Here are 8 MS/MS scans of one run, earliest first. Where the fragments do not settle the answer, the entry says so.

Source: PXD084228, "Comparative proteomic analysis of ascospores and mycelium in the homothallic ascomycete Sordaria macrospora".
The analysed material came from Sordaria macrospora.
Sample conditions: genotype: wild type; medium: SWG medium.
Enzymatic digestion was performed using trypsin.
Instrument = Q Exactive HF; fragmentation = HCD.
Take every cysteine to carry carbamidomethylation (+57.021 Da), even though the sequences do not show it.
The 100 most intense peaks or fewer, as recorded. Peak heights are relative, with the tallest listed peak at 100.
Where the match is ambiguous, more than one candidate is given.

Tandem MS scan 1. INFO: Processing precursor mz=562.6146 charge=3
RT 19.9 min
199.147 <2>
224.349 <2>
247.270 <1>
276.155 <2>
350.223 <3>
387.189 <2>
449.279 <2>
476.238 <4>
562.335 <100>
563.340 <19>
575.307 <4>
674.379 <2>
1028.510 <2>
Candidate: LVHVEGDNM[+15.9949]VVAEEK picked at isotope +1
Certainty: 90%
Competing matches: none
Molecular formula: C71H117N19O26S; Bond coverage: 6 of 14; Source protein: TauD/TfdA-like domain-containing protein (SMACR_05898, A0A8S9A128)
Peak identities: 276.155 = y2; 476.238 = y4; 575.307 = y5; 674.379 = y6; 350.223 = b3; 449.279 = b4; 387.189 = y3-18; 199.147 = int(VV)

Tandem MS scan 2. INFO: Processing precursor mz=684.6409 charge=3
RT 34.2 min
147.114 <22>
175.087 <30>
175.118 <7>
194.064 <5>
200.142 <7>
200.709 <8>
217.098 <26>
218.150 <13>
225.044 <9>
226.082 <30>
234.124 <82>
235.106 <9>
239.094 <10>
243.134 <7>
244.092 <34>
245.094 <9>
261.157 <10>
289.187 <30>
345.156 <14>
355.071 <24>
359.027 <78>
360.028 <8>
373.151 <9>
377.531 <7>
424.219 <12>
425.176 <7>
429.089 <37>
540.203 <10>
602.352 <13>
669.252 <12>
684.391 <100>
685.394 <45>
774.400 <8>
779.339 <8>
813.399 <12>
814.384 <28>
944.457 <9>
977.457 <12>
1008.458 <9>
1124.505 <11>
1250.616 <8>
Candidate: NFDESAHELSM[+15.9949]GDALEAAK picked at isotope +1
Certainty: 85%
Competing matches: none
Molecular formula: C85H131N23O34S; Bond coverage: 5 of 18; Source protein: Tryptophan synthase (SMACR_08139, A0A8S8ZDN7)
Peak identities: 147.114 = y1; 218.150 = y2; 289.187 = y3; 602.352 = y6; 774.400 = y8; 200.142 = y2-18; 234.124 = a2; 244.092 = int(GDA); 425.176 = int(ESAH); 245.094 = int(GDA) iso1

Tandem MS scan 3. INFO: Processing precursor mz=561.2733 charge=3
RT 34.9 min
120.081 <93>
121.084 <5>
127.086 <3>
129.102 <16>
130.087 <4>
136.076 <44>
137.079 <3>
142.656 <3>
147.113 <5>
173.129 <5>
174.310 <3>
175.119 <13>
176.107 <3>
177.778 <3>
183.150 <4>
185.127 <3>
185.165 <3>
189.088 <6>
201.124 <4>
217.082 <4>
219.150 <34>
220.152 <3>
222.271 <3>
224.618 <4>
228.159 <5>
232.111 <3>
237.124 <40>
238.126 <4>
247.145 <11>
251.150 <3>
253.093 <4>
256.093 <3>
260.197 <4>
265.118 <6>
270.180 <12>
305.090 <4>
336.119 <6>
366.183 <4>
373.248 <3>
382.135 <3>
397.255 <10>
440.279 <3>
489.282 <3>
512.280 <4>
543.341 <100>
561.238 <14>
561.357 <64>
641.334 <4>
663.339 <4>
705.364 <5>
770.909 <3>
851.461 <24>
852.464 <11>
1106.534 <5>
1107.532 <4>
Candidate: VFTYGDM[+15.9949]PLEDHLK picked at isotope +1
Certainty: 95%
Competing matches: none
Molecular formula: C76H113N17O24S; Bond coverage: 6 of 13; Source protein: Presequence protease, mitochondrial (SMACR_03968, A0A8S9A362)
Peak identities: 147.113 = y1; 260.197 = y2; 397.255 = y3; 512.280 = y4; 851.461 = y7; 247.145 = b2; 129.102 = y1-18; 130.087 = y1-17; 219.150 = a2; 237.124 = int(TY-28); 251.150 = int(HL); 253.093 = int(DH); 265.118 = int(TY); 336.119 = int(YGD); 382.135 = int(EDH); 120.081 = imm(F); 136.076 = imm(Y); 121.084 = imm(F) iso1; 137.079 = imm(Y) iso1; 220.152 = a2 iso1; 238.126 = int(TY-28) iso1; 852.464 = y7 iso1

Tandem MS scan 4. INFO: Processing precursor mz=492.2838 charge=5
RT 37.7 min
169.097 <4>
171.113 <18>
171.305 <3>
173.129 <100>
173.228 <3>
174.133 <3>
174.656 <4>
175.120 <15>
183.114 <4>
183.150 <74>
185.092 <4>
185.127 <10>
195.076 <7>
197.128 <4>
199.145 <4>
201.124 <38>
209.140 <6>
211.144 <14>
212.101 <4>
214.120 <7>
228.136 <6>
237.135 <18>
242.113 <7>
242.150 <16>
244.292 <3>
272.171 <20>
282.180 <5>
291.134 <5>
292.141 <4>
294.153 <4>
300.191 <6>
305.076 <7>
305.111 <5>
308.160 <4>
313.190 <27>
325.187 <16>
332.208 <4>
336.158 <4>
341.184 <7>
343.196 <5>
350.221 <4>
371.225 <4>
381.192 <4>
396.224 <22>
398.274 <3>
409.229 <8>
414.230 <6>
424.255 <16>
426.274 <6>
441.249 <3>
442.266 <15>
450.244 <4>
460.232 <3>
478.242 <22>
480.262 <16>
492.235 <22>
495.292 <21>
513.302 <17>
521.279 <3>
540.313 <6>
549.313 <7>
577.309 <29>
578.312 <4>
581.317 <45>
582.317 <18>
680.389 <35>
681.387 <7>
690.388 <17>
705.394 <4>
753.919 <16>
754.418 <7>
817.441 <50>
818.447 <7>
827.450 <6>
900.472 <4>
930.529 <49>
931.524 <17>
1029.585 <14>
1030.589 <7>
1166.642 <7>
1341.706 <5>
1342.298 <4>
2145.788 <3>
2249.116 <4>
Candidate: TVVAAALNPIPSGVHVIHVTAHPR picked at isotope +1
Certainty: 80%
Competing matches: TVVAAALN[+0.9840]PIPSGVHVIHVTAHPR [15%]
Either deamidation, or the instrument picked a heavier isotope.
Source protein: Alpha-aminoadipate reductase (SMACR_01210, A0A8S8ZNX2)
Peak identities (first sequence): 175.120 = y1; 272.171 = y2; 409.229 = y3; 480.262 = y4; 581.317 = y5; 680.389 = y6; 817.441 = y7; 930.529 = y8; 1029.585 = y9; 1166.642 = y10; 705.394 = y13(2+); 753.919 = y14(2+); 201.124 = b2; 300.191 = b3; 371.225 = b4; 442.266 = b5; 513.302 = b6; 183.114 = b2-18; 282.180 = b3-18; 424.255 = b5-18; 495.292 = b6-18; 173.129 = a2; 171.113 = int(VA); 183.150 = int(PI-28); 185.092 = int(PS); 185.127 = int(AL); 199.145 = int(VV); 209.140 = int(VH-28); 211.144 = int(PI); 212.101 = int(NP); 214.120 = int(AAA); 228.136 = int(LN); 237.135 = int(VH); 242.113 = int(PSG); 242.150 = int(VAA); 313.190 = int(VAAA); 325.187 = int(LNP); 341.184 = int(PSGV); 350.221 = int(HVI); 396.224 = int(ALNP); 478.242 = int(PSGVH); 577.309 = int(PSGVHV); 174.133 = a2 iso1; 578.312 = int(PSGVHV) iso1; 582.317 = y5 iso1; 681.387 = y6 iso1; 754.418 = y14(2+) iso1; 818.447 = y7 iso1; 931.524 = y8 iso1; 1030.589 = y9 iso1

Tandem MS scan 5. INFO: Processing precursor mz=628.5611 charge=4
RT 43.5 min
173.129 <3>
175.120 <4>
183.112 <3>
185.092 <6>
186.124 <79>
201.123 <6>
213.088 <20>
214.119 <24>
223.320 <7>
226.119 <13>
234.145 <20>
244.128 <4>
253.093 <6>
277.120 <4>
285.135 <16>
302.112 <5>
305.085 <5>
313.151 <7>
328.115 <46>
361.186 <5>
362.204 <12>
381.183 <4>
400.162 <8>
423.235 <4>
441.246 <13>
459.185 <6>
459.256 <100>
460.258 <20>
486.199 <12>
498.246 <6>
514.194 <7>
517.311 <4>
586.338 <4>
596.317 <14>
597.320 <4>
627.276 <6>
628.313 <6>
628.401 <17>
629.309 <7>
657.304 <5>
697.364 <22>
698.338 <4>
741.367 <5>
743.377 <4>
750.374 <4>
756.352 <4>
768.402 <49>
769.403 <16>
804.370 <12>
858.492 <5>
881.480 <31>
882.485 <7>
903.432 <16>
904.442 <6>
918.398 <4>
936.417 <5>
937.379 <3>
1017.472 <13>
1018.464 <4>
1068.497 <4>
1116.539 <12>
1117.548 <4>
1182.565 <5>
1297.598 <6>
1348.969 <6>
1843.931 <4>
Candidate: NVFHDKFEVPDDWLATHPGASK picked at isotope +1
Certainty: 99%
Competing matches: none
Molecular formula: C115H164N30O34; Bond coverage: 14 of 21; Source protein: Trehalase (SMACR_04377, A0A8S8ZK28)
Peak identities: 234.145 = y2; 362.204 = y4; 459.256 = y5; 596.317 = y6; 697.364 = y7; 768.402 = y8; 881.480 = y9; 441.246 = y9(2+); 214.119 = b2; 361.186 = b3; 498.246 = b4; 741.367 = b6; 1017.472 = b8; 1116.539 = b9; 1182.565 = b21(2+); 186.124 = a2; 185.092 = int(PD-28); 213.088 = int(PD); 226.119 = int(PGA); 244.128 = int(DK); 253.093 = int(HD); 277.120 = int(FE); 285.135 = int(FH); 302.112 = int(DW); 313.151 = int(PGAS); 328.115 = int(PDD); 400.162 = int(FHD); 423.235 = int(LATH); 514.194 = int(PDDW); 627.276 = int(PDDWL); 460.258 = y5 iso1; 597.320 = y6 iso1; 769.403 = y8 iso1; 882.485 = y9 iso1; 1117.548 = b9 iso1

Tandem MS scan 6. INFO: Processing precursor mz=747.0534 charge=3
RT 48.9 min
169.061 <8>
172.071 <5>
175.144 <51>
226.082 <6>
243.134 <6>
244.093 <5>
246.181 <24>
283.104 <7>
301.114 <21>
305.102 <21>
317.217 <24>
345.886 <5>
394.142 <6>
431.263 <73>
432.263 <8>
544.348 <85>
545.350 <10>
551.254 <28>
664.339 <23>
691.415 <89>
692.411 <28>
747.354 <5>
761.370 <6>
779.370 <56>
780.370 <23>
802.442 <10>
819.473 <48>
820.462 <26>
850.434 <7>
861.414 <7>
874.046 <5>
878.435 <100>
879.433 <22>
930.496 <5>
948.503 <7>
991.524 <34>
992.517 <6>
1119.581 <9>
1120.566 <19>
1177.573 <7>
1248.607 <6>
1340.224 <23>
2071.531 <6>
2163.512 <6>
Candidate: AAPSVDAKIHELQ[+0.9840]M[+15.9949]DLERAK
Certainty: 45%
Competing matches: AAPSVDAKIHELQM[+15.9949]DLERAK picked at isotope +1 [5%]
Either deamidation, or the instrument picked a heavier isotope.
Peak identities (first sequence): 878.435 = y7; 1120.566 = y9; 1119.581 = b11; 861.414 = y7-17; 879.433 = y7 iso1

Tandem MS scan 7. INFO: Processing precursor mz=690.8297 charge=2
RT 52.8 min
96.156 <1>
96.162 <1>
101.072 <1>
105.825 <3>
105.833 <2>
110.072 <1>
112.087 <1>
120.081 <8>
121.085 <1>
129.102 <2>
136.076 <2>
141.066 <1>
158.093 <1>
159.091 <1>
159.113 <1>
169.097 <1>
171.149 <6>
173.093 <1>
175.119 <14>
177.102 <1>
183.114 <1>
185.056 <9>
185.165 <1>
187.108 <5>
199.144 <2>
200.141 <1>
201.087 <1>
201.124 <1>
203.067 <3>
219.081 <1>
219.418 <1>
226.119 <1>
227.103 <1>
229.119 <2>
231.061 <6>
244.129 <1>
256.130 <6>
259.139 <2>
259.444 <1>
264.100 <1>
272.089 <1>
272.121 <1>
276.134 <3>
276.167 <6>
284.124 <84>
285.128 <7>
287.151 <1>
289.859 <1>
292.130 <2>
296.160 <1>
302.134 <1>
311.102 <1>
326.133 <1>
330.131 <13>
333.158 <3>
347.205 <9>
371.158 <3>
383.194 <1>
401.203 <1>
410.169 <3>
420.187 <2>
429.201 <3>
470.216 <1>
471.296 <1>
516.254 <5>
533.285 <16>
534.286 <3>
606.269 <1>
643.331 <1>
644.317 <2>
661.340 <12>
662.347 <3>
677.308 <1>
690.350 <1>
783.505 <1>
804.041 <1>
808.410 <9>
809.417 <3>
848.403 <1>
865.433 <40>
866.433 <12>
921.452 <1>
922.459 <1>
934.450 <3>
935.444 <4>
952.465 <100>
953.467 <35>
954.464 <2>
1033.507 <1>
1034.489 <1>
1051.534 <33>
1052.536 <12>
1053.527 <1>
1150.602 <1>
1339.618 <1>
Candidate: [+27.9949]-DSVVSGFQWATR
Certainty: 80%
Competing matches: DS[+27.9949]VVSGFQWATR [5%]
The site of the modification is ambiguous.
Source protein: Elongation factor 2 (SMACR_00852, A0A8S9A7J5)
Peak identities (first sequence): 175.119 = y1; 276.167 = y2; 347.205 = y3; 533.285 = y4; 661.340 = y5; 808.410 = y6; 865.433 = y7; 952.465 = y8; 1051.534 = y9; 1150.602 = y10; 231.061 = b2; 330.131 = b3; 429.201 = b4; 158.093 = y1-17; 259.139 = y2-17; 516.254 = y4-17; 643.331 = y5-18; 644.317 = y5-17; 848.403 = y7-17; 934.450 = y8-18; 935.444 = y8-17; 203.067 = a2; 302.134 = a3; 401.203 = a4; 159.113 = int(SV-28); 169.097 = int(SV-18); 171.149 = int(VV-28); 173.093 = int(AT); 187.108 = int(SV); 199.144 = int(VV); 226.119 = int(VSG-18); 244.129 = int(VSG); 276.134 = int(FQ); 292.130 = int(SGF); 333.158 = int(GFQ); 420.187 = int(SGFQ); 101.072 = imm(Q); 112.087 = imm(R-17); 120.081 = imm(F); 159.091 = imm(W); 121.085 = imm(F) iso1; 534.286 = y4 iso1; 662.347 = y5 iso1; 809.417 = y6 iso1; 866.433 = y7 iso1; 953.467 = y8 iso1; 954.464 = y8 iso2; 1052.536 = y9 iso1

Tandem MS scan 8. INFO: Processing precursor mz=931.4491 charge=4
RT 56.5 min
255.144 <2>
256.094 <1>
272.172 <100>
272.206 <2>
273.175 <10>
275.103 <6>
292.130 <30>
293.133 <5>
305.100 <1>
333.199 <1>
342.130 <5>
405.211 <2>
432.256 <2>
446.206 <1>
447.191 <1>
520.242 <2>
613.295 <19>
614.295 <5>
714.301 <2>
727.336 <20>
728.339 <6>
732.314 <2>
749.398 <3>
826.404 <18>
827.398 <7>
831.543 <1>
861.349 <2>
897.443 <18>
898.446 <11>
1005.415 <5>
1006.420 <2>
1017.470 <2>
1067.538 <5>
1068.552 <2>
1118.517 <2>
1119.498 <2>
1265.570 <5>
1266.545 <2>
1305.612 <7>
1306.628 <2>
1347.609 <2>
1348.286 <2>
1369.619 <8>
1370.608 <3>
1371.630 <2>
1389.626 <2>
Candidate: YQIDGSEETIEVATTRPETM[+15.9949]LGDTGIAVNPEDPR picked at isotope +2
Certainty: 90%
Competing matches: none
Molecular formula: C156H250N42O61S; Bond coverage: 10 of 33; Source protein: Valine--tRNA ligase, mitochondrial (SMACR_05409, A0A8S8ZMW2)
Peak identities: 272.172 = y2; 613.295 = y5; 727.336 = y6; 826.404 = y7; 897.443 = y8; 1067.538 = y10; 292.130 = b2; 405.211 = b3; 520.242 = b4; 1265.570 = b11; 255.144 = y2-17; 275.103 = b2-17; 1005.415 = b9-18; 1119.498 = b10-17; 1347.609 = b12-17; 342.130 = int(PED); 273.175 = y2 iso1; 293.133 = b2 iso1; 614.295 = y5 iso1; 728.339 = y6 iso1; 898.446 = y8 iso1; 1006.420 = b9-18 iso1